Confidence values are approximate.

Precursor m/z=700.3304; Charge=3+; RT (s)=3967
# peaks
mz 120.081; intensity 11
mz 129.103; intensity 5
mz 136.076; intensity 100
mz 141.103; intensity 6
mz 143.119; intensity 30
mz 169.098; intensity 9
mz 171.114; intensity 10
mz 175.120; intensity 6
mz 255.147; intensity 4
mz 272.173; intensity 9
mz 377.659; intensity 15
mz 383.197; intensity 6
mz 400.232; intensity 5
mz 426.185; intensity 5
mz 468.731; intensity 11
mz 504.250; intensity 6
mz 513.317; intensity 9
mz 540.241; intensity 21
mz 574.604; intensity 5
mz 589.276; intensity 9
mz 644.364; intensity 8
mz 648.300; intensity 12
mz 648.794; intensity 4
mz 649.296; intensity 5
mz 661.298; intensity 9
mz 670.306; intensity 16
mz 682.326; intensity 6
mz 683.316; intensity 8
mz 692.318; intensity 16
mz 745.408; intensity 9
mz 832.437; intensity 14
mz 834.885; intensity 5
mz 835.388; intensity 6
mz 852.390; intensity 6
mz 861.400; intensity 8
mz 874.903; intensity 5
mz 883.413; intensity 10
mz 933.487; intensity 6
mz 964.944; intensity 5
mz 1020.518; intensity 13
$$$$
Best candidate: GIYPAVDPLDSTSTMLQPR plus a calcium ion in place of two protons (+37.947 Da), site not determined (fairly high)
Peak labels: y1 +R = 175.120, y2 +P = 272.173, y3 +Q = 400.232, y4 +L = 513.317, y5 +M = 644.364, y6 +T = 745.408, y7 +S = 832.437, y8 +T = 933.487, y9 +S = 1020.518, y15(2+) = 834.885, y16(2+) +P = 883.413, y16(3+) = 589.276, y17(2+) +Y = 964.944, b2 +GI = 171.114, y2-NH3 = 255.147, y16-NH3(2+) = 874.903, a2 = 143.119, internal-PA-CO = 141.103, internal-PA = 169.098, Y immonium = 136.076, y15(2+) 13C = 835.388

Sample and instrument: Proteolysis was carried out with trypsin. Precursor fragmentation: HCD.